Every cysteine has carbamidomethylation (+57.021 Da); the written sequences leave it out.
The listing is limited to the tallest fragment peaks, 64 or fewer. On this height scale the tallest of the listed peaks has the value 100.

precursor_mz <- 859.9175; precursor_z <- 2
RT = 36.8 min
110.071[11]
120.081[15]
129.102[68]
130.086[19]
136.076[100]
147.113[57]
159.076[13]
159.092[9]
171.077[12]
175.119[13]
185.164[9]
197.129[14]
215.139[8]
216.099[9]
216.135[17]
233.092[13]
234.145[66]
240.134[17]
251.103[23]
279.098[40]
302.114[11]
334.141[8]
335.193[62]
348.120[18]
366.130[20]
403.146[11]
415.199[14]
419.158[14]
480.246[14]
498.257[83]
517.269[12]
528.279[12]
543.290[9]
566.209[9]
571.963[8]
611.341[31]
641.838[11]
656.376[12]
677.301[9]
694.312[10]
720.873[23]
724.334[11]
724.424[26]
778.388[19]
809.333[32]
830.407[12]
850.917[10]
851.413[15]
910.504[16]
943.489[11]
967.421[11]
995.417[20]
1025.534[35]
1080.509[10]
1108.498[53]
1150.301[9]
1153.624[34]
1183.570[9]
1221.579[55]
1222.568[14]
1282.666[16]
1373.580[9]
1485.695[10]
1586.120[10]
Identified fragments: y1 +K at 147.113; y2 +S at 234.145; y3 +T at 335.193; y4 +Y at 498.257; y5 +I at 611.341; y6 +L at 724.424; y7 +W at 910.504; y8 +D at 1025.534; y9 +K at 1153.624; y10 +E at 1282.666; y10^2+ at 641.838; y12^2+ +SA at 720.873; y13^2+ +D at 778.388; b2 +YD at 279.098; b3 +S at 366.130; b5 +AE at 566.209; b6 +K at 694.312; b7 +D at 809.333; b8 +W at 995.417; b9 +L at 1108.498; b10 +I at 1221.579; b12 +YT at 1485.695; y1-H2O at 129.102; y1-NH3 at 130.086; y2-H2O at 216.135; y4-H2O at 480.246; b3-H2O at 348.120; b4-H2O at 419.158; a2 at 251.103; a8 at 967.421; p-H2O^2+ at 850.917; p-NH3^2+ at 851.413; internal SA at 159.076; internal DW at 302.114; internal DSAE at 403.146; internal DWL at 415.199; internal DWLI at 528.279; internal KDWL at 543.290; imm Y at 136.076; imm W at 159.092
Match: YDSAEKDWLIYTSK
Assignment confidence: 99%
Modified residues: none
Chemical formula: C79H115N17O26
Calculated monoisotopic mass: 1717.8199 Da
Error: +0.3 ppm
Matched intensity: 81%
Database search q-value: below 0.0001
Measured neutral mass: 1717.820 Da
Residues the ladder does not order: none

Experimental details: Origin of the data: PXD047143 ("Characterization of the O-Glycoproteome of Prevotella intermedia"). Species sampled: Prevotella intermedia ATCC 25611 = DSM 20706. The sample: strain: ATCC 25611. Digestion protease: trypsin. Spectrometer: Orbitrap Fusion Lumos.